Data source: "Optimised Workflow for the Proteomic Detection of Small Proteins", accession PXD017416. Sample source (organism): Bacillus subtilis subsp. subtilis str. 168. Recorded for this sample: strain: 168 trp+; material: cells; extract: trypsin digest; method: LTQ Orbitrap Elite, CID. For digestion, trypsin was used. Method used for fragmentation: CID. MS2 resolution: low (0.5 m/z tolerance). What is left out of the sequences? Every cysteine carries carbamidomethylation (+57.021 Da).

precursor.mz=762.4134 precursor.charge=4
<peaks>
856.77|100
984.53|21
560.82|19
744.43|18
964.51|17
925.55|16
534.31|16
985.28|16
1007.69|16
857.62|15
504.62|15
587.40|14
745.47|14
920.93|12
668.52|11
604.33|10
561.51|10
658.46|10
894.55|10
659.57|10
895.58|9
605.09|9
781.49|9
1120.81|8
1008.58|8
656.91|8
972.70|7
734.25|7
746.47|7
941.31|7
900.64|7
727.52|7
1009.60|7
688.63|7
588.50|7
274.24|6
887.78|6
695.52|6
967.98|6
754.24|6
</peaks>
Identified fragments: {"y2": 274.24, "y5": 587.40, "y6": 658.46, "y8": 900.64, "y16^2+": 856.77, "y17^2+": 920.93, "b7": 781.49, "b8": 894.55, "b9": 1007.69, "b10": 1120.81, "b12^2+": 668.52, "y5 isotope": 588.50, "b9 isotope": 1008.58}
Plausible peptides: {"[Delta:H(2)C(2)]-LGVNIEELLLSQPDTGEQALEIAEALVR": "30%"}
Precursor neutral mass: 3045.624 Da